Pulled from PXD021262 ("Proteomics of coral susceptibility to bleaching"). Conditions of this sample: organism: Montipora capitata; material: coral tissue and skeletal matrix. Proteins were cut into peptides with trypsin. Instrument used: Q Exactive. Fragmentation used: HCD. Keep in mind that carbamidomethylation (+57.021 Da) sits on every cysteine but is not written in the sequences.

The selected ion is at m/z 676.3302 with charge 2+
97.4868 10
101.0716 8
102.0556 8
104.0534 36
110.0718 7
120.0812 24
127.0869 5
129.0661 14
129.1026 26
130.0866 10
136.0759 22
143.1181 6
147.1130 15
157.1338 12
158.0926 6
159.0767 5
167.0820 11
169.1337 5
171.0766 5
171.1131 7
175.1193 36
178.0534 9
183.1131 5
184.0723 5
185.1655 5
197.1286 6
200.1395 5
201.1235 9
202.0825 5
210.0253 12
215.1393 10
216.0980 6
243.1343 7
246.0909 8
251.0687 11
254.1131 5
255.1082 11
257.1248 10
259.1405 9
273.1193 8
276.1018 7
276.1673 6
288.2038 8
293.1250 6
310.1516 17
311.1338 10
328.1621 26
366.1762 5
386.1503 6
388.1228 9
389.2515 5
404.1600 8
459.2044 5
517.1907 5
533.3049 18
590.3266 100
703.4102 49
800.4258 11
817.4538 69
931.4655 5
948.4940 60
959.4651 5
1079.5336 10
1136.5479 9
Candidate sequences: {"QSGMMNLGGSLTR": "99%"}
Mods: none; Calculated mass: 1350.6384 Da; Bond coverage: 10 of 12; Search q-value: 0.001; Measured neutral mass: 1350.646 Da; Termini: one end was not made by the enzyme
Fragment matches: 590.3266 [y6] | 817.4538 [y8] | 948.4940 [y9] | 703.4102 [y7] | 175.1193 [y1] | 104.0534 [Imm-M] | 533.3049 [y5] | 255.1082 [b3-18] | 800.4258 [y8-17] | 1079.5336 [y10] | 215.1393 [int(LT)] | 1136.5479 [y11] | 201.1235 [int(SL)] | 259.1405 [y2-17] | 404.1600 [b4] | 246.0909 [int(MN)] | 101.0716 [a1] | 273.1193 [b3] | 171.1131 [int(LG)] | 276.1018 [int(SGM)] | 276.1673 [y2] | 216.0980 [b2] | 143.1181 [int(LG-28)] | 386.1503 [b4-18] | 158.0926 [y1-17] | 197.1286 [int(LT-18)] | 517.1907 [b5-18] | 389.2515 [y3] | 931.4655 [y9-17] | 184.0723 [int(GGS-18)] | 202.0825 [int(GGS)] | 183.1131 [int(SL-18)]